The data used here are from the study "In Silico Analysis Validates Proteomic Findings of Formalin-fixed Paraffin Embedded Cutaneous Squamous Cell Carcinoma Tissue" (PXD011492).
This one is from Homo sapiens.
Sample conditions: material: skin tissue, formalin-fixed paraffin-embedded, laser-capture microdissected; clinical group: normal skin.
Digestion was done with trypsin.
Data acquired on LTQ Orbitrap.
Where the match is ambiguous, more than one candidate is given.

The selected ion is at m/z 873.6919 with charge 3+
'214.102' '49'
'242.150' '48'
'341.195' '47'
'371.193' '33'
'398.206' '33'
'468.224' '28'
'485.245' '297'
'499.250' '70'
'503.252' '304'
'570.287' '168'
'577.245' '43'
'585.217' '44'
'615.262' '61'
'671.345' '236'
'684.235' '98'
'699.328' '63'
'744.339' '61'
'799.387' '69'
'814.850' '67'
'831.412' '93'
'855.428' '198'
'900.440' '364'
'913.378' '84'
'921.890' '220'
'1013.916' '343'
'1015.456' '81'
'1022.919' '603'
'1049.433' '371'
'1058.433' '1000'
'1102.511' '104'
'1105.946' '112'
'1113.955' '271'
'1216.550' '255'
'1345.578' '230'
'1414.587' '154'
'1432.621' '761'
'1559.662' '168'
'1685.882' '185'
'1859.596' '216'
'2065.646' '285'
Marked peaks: {"y3": 341.195, "y4": 398.206, "y5": 485.245, "y7": 671.345, "y8": 799.387, "y9": 900.440, "y10": 1015.456, "y11": 1102.511, "y12": 1216.550, "y13": 1345.578, "y14": 1432.621, "y18++": 921.890, "y20++": 1022.919, "y21++": 1058.433, "y5-NH3": 468.224, "y14-H2O": 1414.587, "y18-NH3++": 913.378, "y20-H2O++": 1013.916, "y21-H2O++": 1049.433, "y22-NH3++": 1113.955, "b13-H2O++": 585.217}
Ranked matches:
1. GSSGSQASDSEGHSENSDTQSVSGHGK, strong, 90%
Elemental formula: C99H155N35O49
Calculated mass: 2618.0713 Da
Share of listed intensity explained: 71%
Bonds covered: 14 of 26
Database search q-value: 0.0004
Stretches of unproven order: G1-Q6, S8-D9, S10-H13, S21-V22, H25-K27